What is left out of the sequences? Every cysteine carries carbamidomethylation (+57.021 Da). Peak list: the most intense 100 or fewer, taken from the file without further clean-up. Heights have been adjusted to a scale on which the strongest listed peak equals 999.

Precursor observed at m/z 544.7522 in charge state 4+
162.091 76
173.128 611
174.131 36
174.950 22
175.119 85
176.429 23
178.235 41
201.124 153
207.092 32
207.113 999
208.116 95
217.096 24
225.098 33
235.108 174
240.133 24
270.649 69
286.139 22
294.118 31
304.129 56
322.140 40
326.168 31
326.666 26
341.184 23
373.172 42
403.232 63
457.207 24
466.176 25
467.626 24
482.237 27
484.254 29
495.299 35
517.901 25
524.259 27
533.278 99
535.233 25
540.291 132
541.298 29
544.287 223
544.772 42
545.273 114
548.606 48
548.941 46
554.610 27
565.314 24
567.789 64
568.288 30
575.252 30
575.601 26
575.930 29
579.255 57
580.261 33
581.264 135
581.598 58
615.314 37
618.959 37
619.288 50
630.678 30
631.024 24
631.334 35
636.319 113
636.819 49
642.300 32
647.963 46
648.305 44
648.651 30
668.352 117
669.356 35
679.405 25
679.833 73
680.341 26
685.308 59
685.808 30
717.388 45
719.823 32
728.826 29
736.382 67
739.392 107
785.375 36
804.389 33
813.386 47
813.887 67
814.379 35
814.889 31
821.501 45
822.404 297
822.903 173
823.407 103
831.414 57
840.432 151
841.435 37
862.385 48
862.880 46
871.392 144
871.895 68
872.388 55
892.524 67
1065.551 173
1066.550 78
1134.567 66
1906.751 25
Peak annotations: 175.119 = y1 | 403.232 = y3 | 540.291 = y4 | 270.649 = y4++ | 668.352 = y5 | 739.392 = y6 | 840.432 = y7 | 1065.551 = y9 | 533.278 = y9++ | 685.308 = y11++ | 457.207 = y11+++ | 728.826 = y12++ | 785.375 = y13++ | 871.392 = y15++ | 581.264 = y15+++ | 618.959 = y16+++ | 647.963 = y17+++ | 235.108 = b2 | 322.140 = b3 | 326.168 = y5-NH3++ | 1134.567 = y10-H3PO4 | 567.789 = y10-H3PO4++ | 636.319 = y11-H3PO4++ | 679.833 = y12-H3PO4++ | 719.823 = y12-H2O++ | 736.382 = y13-H3PO4++ | 822.404 = y15-H3PO4++ | 862.385 = y15-H2O++ | 217.096 = b2-H2O | 304.129 = b3-H2O | 207.113 = a2 | 173.128 = int SL-CO | 201.124 = int SL | 225.098 = int SH | 286.139 = int LGD | 373.172 = int SLGD | 174.131 = int SL-CO isotope | 208.116 = a2 isotope | 541.298 = y4 isotope | 568.288 = y10-H3PO4++ isotope | 581.598 = y15+++ isotope | 636.819 = y11-H3PO4++ isotope | 669.356 = y5 isotope | 680.341 = y12-H3PO4++ isotope | 685.808 = y11++ isotope | 822.903 = y15-H3PO4++ isotope | 823.407 = y15-H3PO4++ 2nd isotope | 841.435 = y7 isotope | 862.880 = y15-H2O++ isotope | 871.895 = y15++ isotope | 1066.550 = y9 isotope
Candidate: SFSLGDLSHS[Phospho]PQTAQHVER, probability 0.99
PTMs: phosphorylation on S10 | Share of listed intensity explained: 73% | Source protein: Coiled-coil domain-containing protein 177 (Ccdc177, Q3UHB8) | Order taken from the database: S1-F2, G5-D6, H9-S10, P11-Q12, V17-E18

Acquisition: The sample was prepared from Mus musculus. Recorded for this sample: strain: C57; material: sensorimotor cortex homogenate; treatment: monomeric alpha-synuclein (control); time: 3 months post-injection; extract: phosphopeptide enrichment (PolyMAC). Proteins were digested with trypsin. Setup: Orbitrap Fusion Lumos, HCD.